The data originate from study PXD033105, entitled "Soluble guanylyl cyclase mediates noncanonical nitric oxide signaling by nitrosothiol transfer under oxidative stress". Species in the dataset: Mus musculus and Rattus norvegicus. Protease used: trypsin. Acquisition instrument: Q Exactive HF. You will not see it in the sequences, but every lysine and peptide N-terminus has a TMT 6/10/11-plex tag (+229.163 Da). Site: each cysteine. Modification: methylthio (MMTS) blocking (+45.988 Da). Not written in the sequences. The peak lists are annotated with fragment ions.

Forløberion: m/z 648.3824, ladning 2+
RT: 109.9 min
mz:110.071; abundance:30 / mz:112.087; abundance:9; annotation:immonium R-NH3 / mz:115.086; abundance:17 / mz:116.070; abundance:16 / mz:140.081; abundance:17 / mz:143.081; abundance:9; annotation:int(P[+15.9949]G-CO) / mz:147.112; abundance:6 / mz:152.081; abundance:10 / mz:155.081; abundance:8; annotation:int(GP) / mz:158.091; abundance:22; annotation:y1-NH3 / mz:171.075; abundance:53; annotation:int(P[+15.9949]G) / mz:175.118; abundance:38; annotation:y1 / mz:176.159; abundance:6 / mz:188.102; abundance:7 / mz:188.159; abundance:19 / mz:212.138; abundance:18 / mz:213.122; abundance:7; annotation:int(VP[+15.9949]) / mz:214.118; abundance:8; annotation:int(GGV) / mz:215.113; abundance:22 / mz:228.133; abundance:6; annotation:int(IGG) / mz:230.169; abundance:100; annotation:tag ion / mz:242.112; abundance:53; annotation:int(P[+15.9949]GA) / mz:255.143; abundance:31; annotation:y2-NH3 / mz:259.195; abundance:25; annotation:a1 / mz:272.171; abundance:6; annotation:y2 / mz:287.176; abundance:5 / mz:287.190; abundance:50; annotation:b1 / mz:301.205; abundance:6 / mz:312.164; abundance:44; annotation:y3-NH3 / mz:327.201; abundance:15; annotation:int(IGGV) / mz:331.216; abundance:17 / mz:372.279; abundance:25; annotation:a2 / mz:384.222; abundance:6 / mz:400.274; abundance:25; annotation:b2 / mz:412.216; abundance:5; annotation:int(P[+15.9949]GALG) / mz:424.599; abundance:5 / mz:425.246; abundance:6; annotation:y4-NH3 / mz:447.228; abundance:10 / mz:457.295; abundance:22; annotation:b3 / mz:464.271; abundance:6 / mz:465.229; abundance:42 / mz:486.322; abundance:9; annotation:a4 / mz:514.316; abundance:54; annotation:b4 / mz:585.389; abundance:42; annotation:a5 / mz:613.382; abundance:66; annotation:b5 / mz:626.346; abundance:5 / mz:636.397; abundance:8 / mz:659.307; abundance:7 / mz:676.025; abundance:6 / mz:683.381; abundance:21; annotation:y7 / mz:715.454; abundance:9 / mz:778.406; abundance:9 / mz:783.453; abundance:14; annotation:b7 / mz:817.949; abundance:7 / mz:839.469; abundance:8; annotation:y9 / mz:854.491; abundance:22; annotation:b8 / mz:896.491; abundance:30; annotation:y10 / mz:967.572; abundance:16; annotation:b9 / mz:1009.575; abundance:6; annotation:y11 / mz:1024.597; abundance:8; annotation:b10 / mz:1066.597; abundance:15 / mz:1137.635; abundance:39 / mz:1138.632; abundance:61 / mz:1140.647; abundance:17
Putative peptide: GIGGVP[+15.9949]GALGPR (confidence 75%)